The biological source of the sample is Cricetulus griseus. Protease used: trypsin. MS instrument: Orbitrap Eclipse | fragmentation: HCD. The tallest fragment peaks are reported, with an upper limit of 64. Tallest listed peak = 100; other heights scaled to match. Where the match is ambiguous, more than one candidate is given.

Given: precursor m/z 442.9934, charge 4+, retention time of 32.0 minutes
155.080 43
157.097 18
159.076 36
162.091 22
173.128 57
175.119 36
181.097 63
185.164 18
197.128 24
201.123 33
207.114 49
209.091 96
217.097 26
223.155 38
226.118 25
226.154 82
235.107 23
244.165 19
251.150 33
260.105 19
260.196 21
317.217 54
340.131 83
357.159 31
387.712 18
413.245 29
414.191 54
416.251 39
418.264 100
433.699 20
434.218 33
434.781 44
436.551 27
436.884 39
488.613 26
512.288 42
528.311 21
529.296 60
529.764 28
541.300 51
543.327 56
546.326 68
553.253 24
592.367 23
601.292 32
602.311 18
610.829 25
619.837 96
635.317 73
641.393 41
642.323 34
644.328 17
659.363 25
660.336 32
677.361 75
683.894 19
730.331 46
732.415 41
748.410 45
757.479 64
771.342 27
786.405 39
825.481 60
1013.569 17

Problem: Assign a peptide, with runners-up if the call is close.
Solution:
  FSAPKPQTSPSPKPATK (confidence 0.99)

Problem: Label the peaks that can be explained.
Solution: {"a2+": 207.114, "b2-H2O+": 217.097, "b2+": 235.107, "y8++": 413.245, "y4+": 416.251, "y14+++": 488.613, "y15+++": 512.288, "y16+++": 541.300, "y12-H2O++": 610.829, "y12++": 619.837, "y6+": 641.393, "b13++": 677.361, "y13++": 683.894, "y14++": 732.415, "y8+": 825.481, "y10+": 1013.569}

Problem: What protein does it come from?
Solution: Adenylyl cyclase-associated protein (Cap1, G3HN88), residues 299 to 315.

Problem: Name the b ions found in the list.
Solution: b2 and b13.

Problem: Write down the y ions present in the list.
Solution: y4, y6, y8, y10, y12, y13, y14, y15 and y16.

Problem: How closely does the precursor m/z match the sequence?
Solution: Theory gives m/z 442.9953; the error is then -4.2 ppm.